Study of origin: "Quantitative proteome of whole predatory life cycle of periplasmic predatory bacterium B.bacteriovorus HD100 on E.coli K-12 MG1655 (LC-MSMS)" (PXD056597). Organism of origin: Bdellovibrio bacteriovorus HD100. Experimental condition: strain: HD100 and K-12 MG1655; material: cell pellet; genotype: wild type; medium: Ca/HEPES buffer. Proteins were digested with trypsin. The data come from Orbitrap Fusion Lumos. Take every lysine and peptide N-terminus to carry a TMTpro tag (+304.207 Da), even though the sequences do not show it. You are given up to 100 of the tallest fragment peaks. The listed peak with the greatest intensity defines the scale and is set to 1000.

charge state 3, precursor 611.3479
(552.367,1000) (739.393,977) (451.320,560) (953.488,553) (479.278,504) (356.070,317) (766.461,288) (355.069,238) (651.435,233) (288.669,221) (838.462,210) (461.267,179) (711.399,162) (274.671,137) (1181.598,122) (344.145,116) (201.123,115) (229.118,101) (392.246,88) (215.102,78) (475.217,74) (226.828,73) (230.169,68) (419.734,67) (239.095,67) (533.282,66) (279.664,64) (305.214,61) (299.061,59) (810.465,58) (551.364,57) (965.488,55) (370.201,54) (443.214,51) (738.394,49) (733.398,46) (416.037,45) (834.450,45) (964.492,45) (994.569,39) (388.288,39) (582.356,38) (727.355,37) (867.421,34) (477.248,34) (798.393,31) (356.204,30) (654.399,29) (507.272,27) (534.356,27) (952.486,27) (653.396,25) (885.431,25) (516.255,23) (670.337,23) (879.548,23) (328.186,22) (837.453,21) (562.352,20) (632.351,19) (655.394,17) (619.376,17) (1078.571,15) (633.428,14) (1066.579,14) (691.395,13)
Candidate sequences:
#1 SSPYVDLDVTK (prob. 0.99)
Mods: only the fixed ones | Chemical formula: C70[13C]14H136N14[15N]4O26 | Monoisotopic mass: 1831.0224 Da | Precursor error: -0.3 ppm | Matched intensity: 71% | Cleavages seen: 9 of 10 | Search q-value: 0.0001 | Species: Bdellovibrio bacteriovorus | Observed mass: 1831.022 Da | Order not shown by the fragments: P3-Y4
Marked peaks:
201.123,internal VT
215.102,internal VD
229.118,internal DL
305.214,tag ion
328.186,internal VDL
344.145,internal DLD
392.246,b1
443.214,internal VDLD
451.320,y1
461.267,b2-H2O
475.217,internal PYVD
479.278,b2
534.356,y2-H2O
552.367,y2
633.428,y3-H2O
651.435,y3
711.399,a4
739.393,b4
766.461,y4
810.465,a5
838.462,b5
879.548,y5
953.488,b6
994.569,y6
1066.579,b7
1181.598,b8